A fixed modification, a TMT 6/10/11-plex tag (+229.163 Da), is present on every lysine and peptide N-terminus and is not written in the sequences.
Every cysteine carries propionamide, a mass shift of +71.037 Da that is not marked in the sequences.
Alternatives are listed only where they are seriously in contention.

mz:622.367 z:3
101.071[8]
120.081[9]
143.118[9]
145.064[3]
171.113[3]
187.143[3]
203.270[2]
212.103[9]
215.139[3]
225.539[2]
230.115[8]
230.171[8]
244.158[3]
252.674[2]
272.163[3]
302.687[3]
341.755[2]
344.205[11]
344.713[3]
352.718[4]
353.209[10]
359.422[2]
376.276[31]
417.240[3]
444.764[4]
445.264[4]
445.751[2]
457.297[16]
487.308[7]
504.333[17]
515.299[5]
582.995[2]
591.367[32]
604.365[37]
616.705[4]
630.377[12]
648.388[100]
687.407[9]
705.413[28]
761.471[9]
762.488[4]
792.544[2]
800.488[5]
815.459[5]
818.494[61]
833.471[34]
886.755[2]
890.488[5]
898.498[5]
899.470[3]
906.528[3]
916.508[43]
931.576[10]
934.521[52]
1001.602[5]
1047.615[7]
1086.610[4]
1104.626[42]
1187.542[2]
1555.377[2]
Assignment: NLFTQTLGLGSQK [secure]
Modifications: only the fixed ones | Formula: C78[13C]8H143N19[15N]2O24 | Theoretical neutral mass: 1864.0824 Da | Bond coverage: 11 of 12 | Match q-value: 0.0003
Interpreted peaks: Q immonium at 101.07; F immonium at 120.08; int(LG-CO) at 143.12; int(LG) at 171.11; int(TL-CO) at 187.14; int(TQ-H2O) at 212.10; int(TL) at 215.14; int(TQ) at 230.12; cleaved tag at 230.17; y2-NH3++ at 244.16; y2++ at 252.67; y1 at 376.28; b2 at 457.30; y2-NH3 at 487.31; y2 at 504.33; y3 at 591.37; b3 at 604.37; y4-H2O at 630.38; y4 at 648.39; b4-H2O at 687.41; b4 at 705.41; y5 at 761.47; y6-H2O at 800.49; b5-H2O at 815.46; y6 at 818.49; b5 at 833.47; a6 at 906.53; b6-H2O at 916.51; y7 at 931.58; b6 at 934.52; b8-H2O at 1086.61; b8 at 1104.63

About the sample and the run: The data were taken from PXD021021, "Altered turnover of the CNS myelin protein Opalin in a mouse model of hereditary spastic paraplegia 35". The biological source of the sample is Mus musculus. Conditions of this sample: material: brain myelin; mixed conditions: wild type and FA2H knockout at 6, 13 and 17 months. Digestion was done with trypsin. These spectra were measured on LTQ Orbitrap Velos. Fragment m/z values are singly charged equivalents where a charge could be assigned, and as recorded otherwise.